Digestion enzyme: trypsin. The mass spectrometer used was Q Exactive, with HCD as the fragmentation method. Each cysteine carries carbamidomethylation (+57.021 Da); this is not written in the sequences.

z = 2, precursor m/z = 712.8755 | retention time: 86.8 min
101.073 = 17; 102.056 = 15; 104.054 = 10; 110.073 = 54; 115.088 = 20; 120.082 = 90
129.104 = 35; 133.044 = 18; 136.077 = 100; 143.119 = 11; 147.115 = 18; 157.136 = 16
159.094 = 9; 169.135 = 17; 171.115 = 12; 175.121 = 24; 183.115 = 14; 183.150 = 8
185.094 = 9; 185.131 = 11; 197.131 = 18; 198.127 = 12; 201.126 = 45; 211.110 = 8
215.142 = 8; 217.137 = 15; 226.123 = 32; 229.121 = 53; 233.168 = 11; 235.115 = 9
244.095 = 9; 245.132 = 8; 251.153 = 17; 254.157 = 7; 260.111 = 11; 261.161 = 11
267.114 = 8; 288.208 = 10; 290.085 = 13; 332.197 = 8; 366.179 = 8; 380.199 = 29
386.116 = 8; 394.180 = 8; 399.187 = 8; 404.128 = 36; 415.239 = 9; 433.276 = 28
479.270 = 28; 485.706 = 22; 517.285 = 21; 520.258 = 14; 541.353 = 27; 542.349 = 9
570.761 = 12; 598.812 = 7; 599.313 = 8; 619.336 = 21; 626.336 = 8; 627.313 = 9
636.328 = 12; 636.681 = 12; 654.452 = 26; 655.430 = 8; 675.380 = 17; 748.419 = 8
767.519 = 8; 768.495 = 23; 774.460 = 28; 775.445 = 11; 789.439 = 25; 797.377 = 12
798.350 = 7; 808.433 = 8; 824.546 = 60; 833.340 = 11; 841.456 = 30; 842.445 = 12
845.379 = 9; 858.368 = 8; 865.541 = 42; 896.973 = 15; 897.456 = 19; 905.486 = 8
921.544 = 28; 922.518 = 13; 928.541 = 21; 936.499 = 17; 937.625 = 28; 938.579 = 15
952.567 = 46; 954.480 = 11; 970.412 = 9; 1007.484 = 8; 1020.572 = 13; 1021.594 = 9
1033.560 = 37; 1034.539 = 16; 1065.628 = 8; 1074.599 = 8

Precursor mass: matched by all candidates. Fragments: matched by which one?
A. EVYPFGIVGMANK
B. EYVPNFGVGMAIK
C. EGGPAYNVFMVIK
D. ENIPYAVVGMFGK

A = EVYPFGIVGMANK. How many b and y ions does each candidate match? 11 for A, 5 for B, 2 for C and 3 for D.

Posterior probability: 99%
Annotation:
ion	m/z
a1	102.056
imm M	104.054
imm F	120.082
y1-H2O	129.104
imm Y	136.077
y1	147.115
a2	201.126
b2-H2O	211.110
b2	229.121
GMA internal	260.111
y2	261.161
y3	332.197
PFGI internal	415.239
y10++	517.285
y5	520.258
y11++	598.812
y11++ iso1	599.313
y6	619.336
y8	789.439
b8	905.486
y9	936.499
y10	1033.560